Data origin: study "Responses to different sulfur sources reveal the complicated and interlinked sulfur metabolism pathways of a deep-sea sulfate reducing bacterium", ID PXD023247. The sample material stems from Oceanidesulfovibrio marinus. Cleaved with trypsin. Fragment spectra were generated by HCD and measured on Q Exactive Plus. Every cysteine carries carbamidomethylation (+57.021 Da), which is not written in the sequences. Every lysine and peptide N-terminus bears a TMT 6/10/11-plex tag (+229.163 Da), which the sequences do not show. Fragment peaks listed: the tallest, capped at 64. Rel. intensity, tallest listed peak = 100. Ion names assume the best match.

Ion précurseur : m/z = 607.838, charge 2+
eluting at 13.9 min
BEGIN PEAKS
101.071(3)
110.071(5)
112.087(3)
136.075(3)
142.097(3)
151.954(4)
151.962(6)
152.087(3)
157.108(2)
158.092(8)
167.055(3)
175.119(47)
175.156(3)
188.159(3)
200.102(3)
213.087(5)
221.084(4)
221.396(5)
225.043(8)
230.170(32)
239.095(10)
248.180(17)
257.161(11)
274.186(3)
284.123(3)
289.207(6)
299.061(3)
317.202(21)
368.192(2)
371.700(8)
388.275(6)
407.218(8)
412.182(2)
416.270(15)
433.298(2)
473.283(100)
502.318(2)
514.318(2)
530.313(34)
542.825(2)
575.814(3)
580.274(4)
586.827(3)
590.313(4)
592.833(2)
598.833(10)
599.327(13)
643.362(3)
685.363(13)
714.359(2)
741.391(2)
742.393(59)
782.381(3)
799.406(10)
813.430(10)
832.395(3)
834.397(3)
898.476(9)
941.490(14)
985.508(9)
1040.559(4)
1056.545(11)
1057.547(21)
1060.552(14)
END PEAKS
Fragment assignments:
175.119  y1 +R
274.186  y2 +V
473.283  y4 +AQ
685.363  y6 +PD
799.406  y7 +N
898.476  y8 +V
317.202  b1 +S
416.270  b2 +V
530.313  b3 +N
742.393  b5 +PD
813.430  b6 +A
941.490  b7 +Q
1040.559  b8 +V
157.108  y1-H2O
158.092  y1-NH3
257.161  y2-NH3
782.381  y7-NH3
289.207  a1
388.275  a2
502.318  a3
598.833  precursor-H2O²⁺
599.327  precursor-NH3²⁺
200.102  int AQ
213.087  int PD
284.123  int PDA
412.182  int PDAQ
101.071  imm Q
112.087  imm R-NH3
230.170  tag ion
Leading candidate: SVNPDAQVR (99%)
Modifications: only the fixed ones
Molecular formula: C48[13C]4H88N15[15N]O17
Matched intensity: 71%
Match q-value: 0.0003
Source protein: BMP family ABC transporter substrate-binding protein (DQK91_01575, A0A6P1ZQ49)
Residues: 176-184
Taxon: Oceanidesulfovibrio marinus
Termini: one end was not made by the enzyme
Order not shown by the fragments: P4-D5